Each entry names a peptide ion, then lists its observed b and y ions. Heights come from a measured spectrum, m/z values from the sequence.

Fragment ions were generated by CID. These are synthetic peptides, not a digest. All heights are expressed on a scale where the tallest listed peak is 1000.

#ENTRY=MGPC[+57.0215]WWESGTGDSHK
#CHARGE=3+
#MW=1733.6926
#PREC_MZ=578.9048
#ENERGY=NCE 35
No.         mz          norm. int.  label
===============================================
1           186.106     12          y3++
2           189.069     47          b2+
3           243.619     35          y4++
4           272.130     24          y5++
5           284.172     12          y2+
6           286.122     35          b3+
7           322.654     35          y6++
8           351.164     59          y7++
9           371.204     59          y3+
10          394.680     176         y8++
11          446.153     94          b4+
12          459.202     82          y9++
13          486.231     71          y4+
14          543.252     212         y5+
15          552.241     153         y10++
16          632.232     129         b5+
17          644.300     118         y6+
18          645.281     165         y11++
19          701.321     188         y7+
20          725.296     118         y12++
21          773.823     600         y13++
22          788.353     271         y8+
23          794.801     129         b14++
24          802.333     1000        y14++
25          818.311     212         b6+
26          917.396     47          y9+
27          947.354     106         b7+
$$$$

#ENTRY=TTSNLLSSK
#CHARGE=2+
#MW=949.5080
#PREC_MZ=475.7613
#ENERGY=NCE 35
No.         mz          norm. int.  label
===============================================
1           147.113     20          y1+
2           203.103     270         b2+
3           217.634     20          y4++
4           234.145     40          y2+
5           321.177     250         y3+
6           331.198     10          y6++
7           374.714     30          y7++
8           404.178     40          b4+
9           425.237     70          y8++
10          434.261     170         y4+
11          517.262     60          b5+
12          547.345     70          y5+
13          630.346     80          b6+
14          661.388     80          y6+
15          717.378     10          b7+
16          748.420     1000        y7+
17          804.410     10          b8+
18          849.468     30          y8+
$$$$

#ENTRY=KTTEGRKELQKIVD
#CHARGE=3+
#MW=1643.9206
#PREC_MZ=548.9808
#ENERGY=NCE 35
No.         mz          norm. int.  label
===============================================
1           230.150     21          b2+
2           233.113     96          y2+
3           346.197     11          y3+
4           401.233     21          b7++
5           422.742     21          y7++
6           460.240     160         b4+
7           465.754     372         b8++
8           474.292     64          y4+
9           486.790     21          y8++
10          517.262     74          b5+
11          522.296     192         b9++
12          564.840     43          y9++
13          586.325     96          b10++
14          593.351     149         y10++
15          602.351     21          y5+
16          650.373     128         b11++
17          657.872     64          y11++
18          673.363     32          b6+
19          706.915     330         b12++
20          708.396     415         y12++
21          715.435     32          y6+
22          756.449     106         b13++
23          758.920     1000        y13++
24          844.477     11          y7+
25          1043.584    11          b9+
$$$$

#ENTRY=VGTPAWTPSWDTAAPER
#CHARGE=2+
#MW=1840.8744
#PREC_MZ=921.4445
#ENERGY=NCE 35
No.         mz          norm. int.  label
===============================================
1           355.198     30          b4+
2           401.214     260         y3+
3           426.235     30          b5+
4           472.251     120         y4+
5           473.225     30          y8++
6           543.289     40          y5+
7           565.267     10          y10++
8           612.314     100         b6+
9           644.336     100         y6+
10          708.831     30          y12++
11          713.362     90          b7+
12          759.363     70          y7+
13          792.876     890         y14++
14          843.400     130         y15++
15          897.446     20          b9+
16          945.442     30          y8+
17          1032.474    40          y9+
18          1083.526    20          b10+
19          1129.527    1000        y10+
20          1198.553    40          b11+
21          1230.575    530         y11+
22          1299.600    20          b12+
23          1370.638    50          b13+
24          1416.654    160         y12+
25          1441.675    160         b14+
26          1487.691    40          y13+
27          1584.744    20          y14+
$$$$

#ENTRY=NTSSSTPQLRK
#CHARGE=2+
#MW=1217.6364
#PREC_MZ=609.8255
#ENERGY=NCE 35
No.         mz          norm. int.  label
===============================================
1           216.098     230         b2+
2           303.214     120         y2+
3           321.208     20          y5++
4           371.732     130         y6++
5           390.162     30          b4+
6           415.248     60          y7++
7           416.298     60          y3+
8           458.764     160         y8++
9           477.194     30          b5+
10          502.280     750         y9++
11          536.773     40          b10++
12          544.357     70          y4+
13          552.804     240         y10++
14          578.242     110         b6+
15          641.409     1000        y5+
16          742.457     350         y6+
17          803.353     40          b8+
18          829.489     390         y7+
19          916.437     460         b9+
20          1003.553    520         y9+
21          1072.538    110         b10+
$$$$

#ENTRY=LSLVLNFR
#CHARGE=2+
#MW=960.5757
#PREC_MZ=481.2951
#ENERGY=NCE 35
No.         mz          norm. int.  label
===============================================
1           175.119     20          y1+
2           201.123     140         b2+
3           314.207     120         b3+
4           322.187     80          y2+
5           381.237     270         y6++
6           413.276     350         b4+
7           424.753     30          y7++
8           436.230     380         y3+
9           526.360     130         b5+
10          549.314     1000        y4+
11          640.403     20          b6+
12          648.383     540         y5+
13          761.467     500         y6+
14          848.499     100         y7+
$$$$

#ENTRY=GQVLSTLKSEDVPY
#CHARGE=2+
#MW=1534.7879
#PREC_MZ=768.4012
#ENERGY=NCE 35
No.         mz          norm. int.  label
===============================================
1           279.134     350         y2+
2           378.202     20          y3+
3           569.785     10          y10++
4           579.804     20          b11++
5           586.320     10          b6+
6           626.327     10          y11++
7           629.338     30          b12++
8           677.864     90          b13++
9           699.404     40          b7+
10          709.304     10          y6+
11          739.891     160         y13++
12          827.499     20          b8+
13          837.399     30          y7+
14          950.483     20          y8+
15          1043.573    20          b10+
16          1051.531    20          y9+
17          1138.563    30          y10+
18          1158.600    40          b11+
19          1257.668    1000        b12+
$$$$

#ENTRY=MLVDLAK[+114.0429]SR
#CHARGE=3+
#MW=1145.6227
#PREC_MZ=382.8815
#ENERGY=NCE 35
No.         mz          norm. int.  label
===============================================
1           175.119     20          y1+
2           245.132     200         b2+
3           252.648     100         y3++
4           262.151     170         y2+
5           288.167     90          y4++
6           344.709     470         y5++
7           402.222     50          y6++
8           443.247     50          b7++
9           451.756     1000        y7++
10          459.227     110         b4+
11          504.289     250         y3+
12          508.298     620         y8++
13          572.311     100         b5+
14          575.326     90          y4+
15          643.348     30          b6+
16          688.410     40          y5+
17          803.437     50          y6+
$$$$

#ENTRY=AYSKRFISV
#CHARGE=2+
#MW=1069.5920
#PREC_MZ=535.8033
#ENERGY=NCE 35
No.         mz          norm. int.  label
===============================================
1           205.118     231         y2+
2           235.108     231         b2+
3           303.672     31          b5++
4           322.140     77          b3+
5           375.237     46          y6++
6           377.206     15          b6++
7           418.753     1000        y7++
8           433.748     508         b7++
9           450.235     31          b4+
10          465.271     46          y4+
11          477.264     354         b8++
12          500.285     477         y8++
13          606.336     123         b5+
14          621.372     246         y5+
15          749.467     185         y6+
16          753.404     77          b6+
17          836.499     723         y7+
18          866.488     400         b7+
19          953.520     31          b8+
$$$$

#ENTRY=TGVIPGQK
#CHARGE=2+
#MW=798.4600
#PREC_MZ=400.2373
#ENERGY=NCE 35
No.         mz          norm. int.  label
===============================================
1           159.076     180         b2+
2           258.145     570         b3+
3           321.203     70          y6++
4           332.193     20          y3+
5           349.713     10          y7++
6           371.229     400         b4+
7           429.246     1000        y4+
8           468.282     10          b5+
9           542.330     940         y5+
10          641.398     380         y6+
11          653.362     30          b7+
12          698.420     80          y7+
$$$$